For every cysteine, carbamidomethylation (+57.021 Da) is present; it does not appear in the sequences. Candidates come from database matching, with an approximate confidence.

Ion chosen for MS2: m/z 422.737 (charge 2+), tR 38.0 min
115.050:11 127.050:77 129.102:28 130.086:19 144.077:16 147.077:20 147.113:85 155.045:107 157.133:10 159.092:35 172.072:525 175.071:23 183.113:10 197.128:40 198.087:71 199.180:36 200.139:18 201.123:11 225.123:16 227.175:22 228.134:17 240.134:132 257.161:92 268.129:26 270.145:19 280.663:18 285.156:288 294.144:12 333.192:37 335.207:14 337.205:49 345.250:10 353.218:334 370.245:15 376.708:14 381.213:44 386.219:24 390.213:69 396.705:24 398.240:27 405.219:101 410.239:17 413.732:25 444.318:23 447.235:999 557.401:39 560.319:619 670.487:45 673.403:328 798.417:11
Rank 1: GNLLGGWK
Probability correct: 0.99
PTMs: none; Molecular formula: C39H61N11O10; Intensity explained: 76%; Bonds covered: 6 of 7; Measured neutral mass: 843.459 Da; Order taken from the database: G1-N2
Annotation:
147.113	y1
333.192	y2
390.213	y3
447.235	y4
560.319	y5
280.663	y5^2
673.403	y6
337.205	y6^2
172.072	b2
285.156	b3
398.240	b4
129.102	y1-18
130.086	y1-17
155.045	b2-17
268.129	b3-17
381.213	b4-17
144.077	a2
257.161	a3
370.245	a4
413.732	prec-18^2
115.050	int GG
199.180	int LL-28
200.139	int NL-28
227.175	int LL
228.134	int NL
159.092	W immonium

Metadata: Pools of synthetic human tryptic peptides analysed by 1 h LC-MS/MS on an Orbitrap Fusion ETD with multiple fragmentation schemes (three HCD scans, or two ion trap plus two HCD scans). Experimental condition: run type: standard. The method of fragmentation was HCD. Origin: chemical peptide synthesis.